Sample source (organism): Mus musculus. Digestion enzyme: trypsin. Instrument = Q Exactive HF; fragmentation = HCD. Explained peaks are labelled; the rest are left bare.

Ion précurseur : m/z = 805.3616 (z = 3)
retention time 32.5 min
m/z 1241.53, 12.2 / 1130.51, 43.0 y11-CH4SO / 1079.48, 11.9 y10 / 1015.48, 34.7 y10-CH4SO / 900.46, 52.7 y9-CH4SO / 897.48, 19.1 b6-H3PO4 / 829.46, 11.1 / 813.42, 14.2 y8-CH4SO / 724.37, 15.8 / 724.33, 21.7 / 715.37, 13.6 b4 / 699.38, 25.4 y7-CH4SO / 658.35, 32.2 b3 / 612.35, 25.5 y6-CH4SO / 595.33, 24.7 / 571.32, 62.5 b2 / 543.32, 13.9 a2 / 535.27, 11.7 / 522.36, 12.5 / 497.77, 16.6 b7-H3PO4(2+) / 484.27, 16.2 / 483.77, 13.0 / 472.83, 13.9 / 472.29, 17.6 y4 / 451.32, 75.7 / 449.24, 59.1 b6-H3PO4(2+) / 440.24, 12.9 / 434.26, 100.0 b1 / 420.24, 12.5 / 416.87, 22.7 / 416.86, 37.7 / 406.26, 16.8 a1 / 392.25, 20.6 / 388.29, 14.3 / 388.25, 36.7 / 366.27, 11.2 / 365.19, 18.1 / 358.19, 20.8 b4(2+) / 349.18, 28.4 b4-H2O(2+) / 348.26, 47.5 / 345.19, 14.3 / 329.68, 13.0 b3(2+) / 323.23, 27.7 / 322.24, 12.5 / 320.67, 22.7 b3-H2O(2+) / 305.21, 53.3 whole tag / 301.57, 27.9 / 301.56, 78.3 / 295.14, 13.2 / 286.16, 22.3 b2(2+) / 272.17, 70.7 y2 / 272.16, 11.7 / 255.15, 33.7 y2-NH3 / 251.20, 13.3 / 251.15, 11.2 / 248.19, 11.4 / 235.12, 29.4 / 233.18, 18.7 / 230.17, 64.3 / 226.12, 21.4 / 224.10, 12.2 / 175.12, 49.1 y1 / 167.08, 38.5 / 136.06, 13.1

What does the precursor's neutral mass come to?
The neutral mass is 2413.063 Da, from (m/z − 1.00728) × 3.

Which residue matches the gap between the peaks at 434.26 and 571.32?
For a gap of 137.06, the match is histidine (H), with residue mass 137.06.

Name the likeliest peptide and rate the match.
[+304.2071]-EHSGLS[+79.9663]PQDDSNSGM[+15.9949]SIPR (99%)

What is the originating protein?
Nuclear receptor coactivator 1 (Ncoa1, P70365), residues 367 to 385.

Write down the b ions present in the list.
b1, b2, b3 and b4.

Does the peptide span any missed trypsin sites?
Missed cleavages: none.

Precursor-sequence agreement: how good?
Calculated m/z 805.3587 implies an error of +3.6 ppm.